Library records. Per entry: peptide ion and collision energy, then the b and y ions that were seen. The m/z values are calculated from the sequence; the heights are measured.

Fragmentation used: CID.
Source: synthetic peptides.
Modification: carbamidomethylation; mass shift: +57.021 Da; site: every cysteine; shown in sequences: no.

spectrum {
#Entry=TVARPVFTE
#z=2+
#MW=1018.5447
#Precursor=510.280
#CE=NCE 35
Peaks
148.060:80 y1
201.123:300 b2
214.634:40 b4^2+
249.108:560 y2
272.160:40 b3
386.229:20 b7^2+
396.177:200 y3
410.222:60 y7^2+
428.262:360 b4
436.753:660 b8^2+
459.756:10 y8^2+
495.245:40 y4
592.298:230 y5
624.383:310 b6
748.399:70 y6
771.451:730 b7
819.436:1000 y7
872.499:430 b8
}

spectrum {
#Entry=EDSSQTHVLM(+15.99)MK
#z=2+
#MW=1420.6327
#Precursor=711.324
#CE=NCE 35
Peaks
278.153:40 y2
425.189:80 y3
502.257:10 y8^2+
538.273:160 y4
545.773:70 y9^2+
547.199:10 b5
572.751:20 b10^2+
589.289:1000 y10^2+
637.341:120 y5
638.271:40 b11^2+
646.802:60 y11^2+
648.247:20 b6
774.400:150 y6
785.306:50 b7
875.448:140 y7
884.374:100 b8
997.458:90 b9
1003.506:30 y8
1090.538:20 y9
1144.494:60 b10
1275.534:50 b11
}

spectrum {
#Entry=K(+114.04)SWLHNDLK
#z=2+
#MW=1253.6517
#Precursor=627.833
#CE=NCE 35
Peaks
260.197:520 y2
313.666:40 y5^2+
330.177:120 b2
370.208:20 y6^2+
375.224:50 y3
383.703:20 b5^2+
440.725:20 b6^2+
463.248:20 y7^2+
489.267:240 y4
498.238:140 b7^2+
506.764:110 y8^2+
516.257:110 b3
554.780:210 b8^2+
739.410:210 y6
766.399:150 b5
880.442:90 b6
925.489:320 y7
995.469:1000 b7
1012.521:80 y8
1108.553:210 b8
}

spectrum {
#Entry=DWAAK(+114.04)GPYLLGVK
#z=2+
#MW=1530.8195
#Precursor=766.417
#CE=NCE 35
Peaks
302.114:90 b2
303.203:60 y3
373.151:150 b3
416.287:60 y4
444.188:110 b4
529.371:30 y5
544.827:130 y9^2+
558.777:30 b9^2+
580.345:170 y10^2+
615.864:350 y11^2+
643.830:10 b11^2+
686.326:260 b5
692.434:10 y6
708.904:170 y12^2+
743.347:70 b6
789.487:170 y7
846.508:1000 y8
1003.463:10 b8
1088.646:210 y9
1116.547:30 b9
1159.683:160 y10
1229.631:60 b10
1230.720:70 y11
1286.653:10 b11
1385.721:40 b12
}

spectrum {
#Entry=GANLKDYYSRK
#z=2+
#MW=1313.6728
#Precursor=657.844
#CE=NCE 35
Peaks
242.648:70 b5^2+
243.109:70 b3
300.161:20 b6^2+
303.214:80 y2
356.193:130 b4
390.246:320 y3
480.251:50 y7^2+
484.288:310 b5
536.793:150 y8^2+
553.309:430 y4
584.791:210 b10^2+
593.814:910 y9^2+
599.315:480 b6
629.333:220 y10^2+
716.373:920 y5
762.378:130 b7
831.400:1000 y6
925.441:160 b8
959.495:20 y7
1012.473:40 b9
1072.579:30 y8
1168.575:140 b10
1186.621:160 y9
}

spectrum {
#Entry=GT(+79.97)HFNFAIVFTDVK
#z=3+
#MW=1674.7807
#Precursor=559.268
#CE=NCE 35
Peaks
246.181:110 y2
262.089:40 b4^2+
305.166:30 y5^2+
319.110:20 b5^2+
354.700:270 y6^2+
361.208:50 y3
376.102:50 b3
392.644:30 b6^2+
411.242:260 y7^2+
428.163:400 b7^2+
446.761:130 y8^2+
462.256:290 y4
484.705:590 b8^2+
520.295:310 y9^2+
523.170:90 b4
534.239:1000 b9^2+
577.316:30 y10^2+
607.773:150 b10^2+
609.324:910 y5
637.213:30 b5
658.297:90 b11^2+
708.393:680 y6
715.811:50 b12^2+
719.380:20 y12^2+
765.345:80 b13^2+
784.281:50 b6
809.887:20 y13^2+
821.477:350 y7
855.319:200 b7
892.514:40 y8
968.403:170 b8
1067.471:20 b9
}

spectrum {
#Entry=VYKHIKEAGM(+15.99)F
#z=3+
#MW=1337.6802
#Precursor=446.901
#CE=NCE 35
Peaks
166.086:210 y1
263.139:16 b2
385.240:16 b6^2+
391.234:16 b3
441.180:194 y4
485.279:16 b8^2+
513.790:65 b9^2+
528.293:16 b4
538.781:81 y9^2+
570.223:16 y5
587.308:1000 b10^2+
620.313:97 y10^2+
641.377:32 b5
}

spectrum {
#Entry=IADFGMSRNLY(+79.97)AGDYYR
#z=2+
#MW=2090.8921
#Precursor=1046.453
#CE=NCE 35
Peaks
501.246:500 y3
616.273:40 y4
673.294:70 y5
685.798:10 y10^2+
710.310:10 b12^2+
729.314:10 y11^2+
744.331:150 y6
794.834:40 y12^2+
823.345:70 y13^2+
878.419:80 b8
896.879:1000 y14^2+
954.393:290 y15^2+
959.398:10 b16^2+
987.361:110 y7
989.911:50 y16^2+
992.462:40 b9
1100.445:70 y8
1105.546:50 b10
1214.488:100 y9
1348.576:60 b11
1419.613:30 b12
1457.621:20 y11
1591.661:260 b14
1792.751:10 y14
1917.788:20 b16
}

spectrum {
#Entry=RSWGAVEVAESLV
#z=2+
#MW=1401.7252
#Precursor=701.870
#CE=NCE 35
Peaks
231.170:31 y2
318.202:31 y3
430.220:31 b3
443.233:16 b8^2+
447.245:31 y4
478.751:16 b9^2+
487.241:31 b4
518.282:141 y5
543.272:109 b10^2+
558.278:62 b5
586.788:453 b11^2+
617.350:78 y6
643.330:1000 b12^2+
657.347:141 b6
746.393:78 y7
786.389:62 b7
845.461:16 y8
885.458:234 b8
956.495:109 b9
1085.537:141 b10
1172.569:125 b11
}

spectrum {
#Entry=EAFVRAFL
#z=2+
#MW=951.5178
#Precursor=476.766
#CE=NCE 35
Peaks
201.087:103 b2
279.170:448 y2
302.166:52 b5^2+
303.192:17 y5^2+
348.155:121 b3
350.207:155 y3
376.726:310 y6^2+
411.219:414 b7^2+
412.245:138 y7^2+
447.224:69 b4
506.309:1000 y4
603.325:34 b5
605.377:310 y5
674.362:52 b6
752.445:293 y6
821.430:172 b7
}

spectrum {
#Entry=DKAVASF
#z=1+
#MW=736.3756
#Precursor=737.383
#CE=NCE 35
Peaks
244.129:20 b2
253.118:70 y2
315.166:160 b3
324.155:70 y3
414.235:580 b4
423.224:50 y4
485.272:850 b5
494.261:100 y5
572.304:1000 b6
622.356:130 y6
}

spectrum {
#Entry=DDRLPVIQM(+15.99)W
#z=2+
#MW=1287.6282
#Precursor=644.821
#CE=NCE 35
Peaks
205.097:147 y1
299.153:27 b5^2+
352.133:440 y2
387.162:133 b3
469.259:27 b8^2+
480.191:773 y3
500.246:707 b4
529.794:80 y8^2+
542.776:667 b9^2+
587.308:53 y9^2+
593.275:747 y4
597.299:80 b5
692.344:40 y5
696.367:693 b6
789.396:680 y6
809.452:1000 b7
902.480:120 y7
937.510:453 b8
1084.546:240 b9
}

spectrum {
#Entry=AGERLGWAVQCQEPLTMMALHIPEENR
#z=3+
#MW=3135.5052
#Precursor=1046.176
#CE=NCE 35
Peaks
418.204:80 y3
470.754:20 b9^2+
504.267:20 y8^2+
527.294:30 b5
534.783:20 b10^2+
547.247:40 y4
584.315:50 b6
605.306:20 y10^2+
614.798:30 b11^2+
644.300:1000 y5
670.826:40 y11^2+
678.828:20 b12^2+
721.350:100 y12^2+
743.349:20 b13^2+
757.384:380 y6
770.394:50 b7
777.892:20 y13^2+
826.418:190 y14^2+
841.432:60 b8
848.417:40 b15^2+
890.940:60 y15^2+
894.443:430 y7
898.941:40 b16^2+
940.500:160 b9
954.969:40 y16^2+
964.461:60 b17^2+
1007.527:230 y8
1029.982:140 b18^2+
1034.984:120 y17^2+
1065.500:70 b19^2+
1068.558:140 b10
1078.564:160 y9
1099.014:20 y18^2+
1122.042:70 b20^2+
1148.548:30 y19^2+
1184.066:50 y20^2+
1190.572:500 b21^2+
1209.604:170 y10
1228.589:60 b11
1247.114:880 b22^2+
1277.106:30 y21^2+
1295.640:30 b23^2+
1305.617:60 y22^2+
1340.645:100 y11
1356.648:70 b12
1360.161:40 b24^2+
1362.159:20 y23^2+
1424.683:120 b25^2+
1440.209:20 y24^2+
1441.693:40 y12
1481.704:60 b26^2+
1485.690:230 b13
1533.241:10 y26^2+
1554.777:10 y13
1651.829:110 y14
1695.827:50 b15
1780.872:10 y15
1908.931:10 y16
1927.915:20 b17
}